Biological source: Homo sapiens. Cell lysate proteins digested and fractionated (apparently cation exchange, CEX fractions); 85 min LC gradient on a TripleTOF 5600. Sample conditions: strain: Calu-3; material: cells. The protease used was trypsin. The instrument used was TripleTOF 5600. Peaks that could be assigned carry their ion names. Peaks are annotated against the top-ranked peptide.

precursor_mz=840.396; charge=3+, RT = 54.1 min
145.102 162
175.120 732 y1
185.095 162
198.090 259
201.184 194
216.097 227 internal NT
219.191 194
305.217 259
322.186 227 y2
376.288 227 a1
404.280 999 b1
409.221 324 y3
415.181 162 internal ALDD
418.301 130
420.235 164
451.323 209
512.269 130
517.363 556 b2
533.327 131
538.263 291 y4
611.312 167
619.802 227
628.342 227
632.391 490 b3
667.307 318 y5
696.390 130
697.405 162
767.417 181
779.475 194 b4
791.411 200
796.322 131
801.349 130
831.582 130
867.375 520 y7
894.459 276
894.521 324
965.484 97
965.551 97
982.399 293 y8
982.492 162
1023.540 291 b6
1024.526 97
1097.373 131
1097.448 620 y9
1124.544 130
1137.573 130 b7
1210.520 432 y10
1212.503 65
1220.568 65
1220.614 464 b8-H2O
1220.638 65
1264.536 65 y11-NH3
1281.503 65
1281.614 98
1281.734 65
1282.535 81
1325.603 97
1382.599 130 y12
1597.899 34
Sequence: [+304.2054]-VIDFDENTALDDAEEESFR, probability 99%
Modifications: an iTRAQ 8-plex tag on the N-terminus
Elemental formula: C101[13C]7H163N26[15N]O42
Calculated mass: 2518.1654 Da
Share of listed intensity explained: 58%
Backbone bonds with an ion: 15 of 18
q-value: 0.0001
Protein: Reticulocalbin-2 (RCN2, Q14257)
Protein positions: 130-148